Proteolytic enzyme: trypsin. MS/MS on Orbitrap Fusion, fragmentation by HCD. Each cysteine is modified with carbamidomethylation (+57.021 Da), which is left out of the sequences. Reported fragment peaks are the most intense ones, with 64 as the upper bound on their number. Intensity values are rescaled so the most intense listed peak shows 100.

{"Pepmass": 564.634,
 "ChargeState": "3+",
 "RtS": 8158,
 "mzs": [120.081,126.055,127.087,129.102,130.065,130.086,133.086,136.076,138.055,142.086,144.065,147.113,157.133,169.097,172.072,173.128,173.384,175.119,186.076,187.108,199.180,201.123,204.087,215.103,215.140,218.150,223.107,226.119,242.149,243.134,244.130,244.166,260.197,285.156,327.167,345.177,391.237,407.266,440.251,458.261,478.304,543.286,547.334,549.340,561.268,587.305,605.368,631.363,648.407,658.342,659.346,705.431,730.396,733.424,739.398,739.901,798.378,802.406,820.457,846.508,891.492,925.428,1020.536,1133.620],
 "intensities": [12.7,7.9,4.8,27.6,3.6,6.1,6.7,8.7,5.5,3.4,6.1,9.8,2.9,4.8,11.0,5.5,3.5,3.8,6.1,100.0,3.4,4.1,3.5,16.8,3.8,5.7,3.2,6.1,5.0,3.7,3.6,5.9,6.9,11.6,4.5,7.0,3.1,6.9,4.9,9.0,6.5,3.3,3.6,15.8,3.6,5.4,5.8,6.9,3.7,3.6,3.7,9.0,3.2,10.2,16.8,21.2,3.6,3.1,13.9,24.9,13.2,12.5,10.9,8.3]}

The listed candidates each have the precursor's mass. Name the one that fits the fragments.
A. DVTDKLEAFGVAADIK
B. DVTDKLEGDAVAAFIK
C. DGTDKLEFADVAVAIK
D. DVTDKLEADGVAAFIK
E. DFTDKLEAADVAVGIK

Final answer: D, DVTDKLEADGVAAFIK. Count of matched b and y ions: 10 for A, 12 for B, 2 for C, 14 for D and 3 for E.

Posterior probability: 99%
Annotation: Imm-F at 120.081 | y(1)-H2O at 129.102 | y(1)-NH3 at 130.086 | y(1) at 147.113 | int VT-CO at 173.128 | a(2) at 187.108 | int VT at 201.123 | b(2) at 215.103 | int LE-CO at 215.140 | int VAA at 242.149 | int LE at 243.134 | int DK at 244.130 | y(2) at 260.197 | int TDK-H2O at 327.167 | int TDK at 345.177 | y(3) at 407.266 | int TDKL at 458.261 | y(4) at 478.304 | y(5) at 549.340 | y(12) 2+ at 631.363 | y(6) at 648.407 | y(7) at 705.431 | y(14)-H2O 2+ at 730.396 | y(14) 2+ at 739.398 | y(14) 2+ iso1 at 739.901 | y(8) at 820.457 | y(9) at 891.492 | y(10) at 1020.536 | y(11) at 1133.620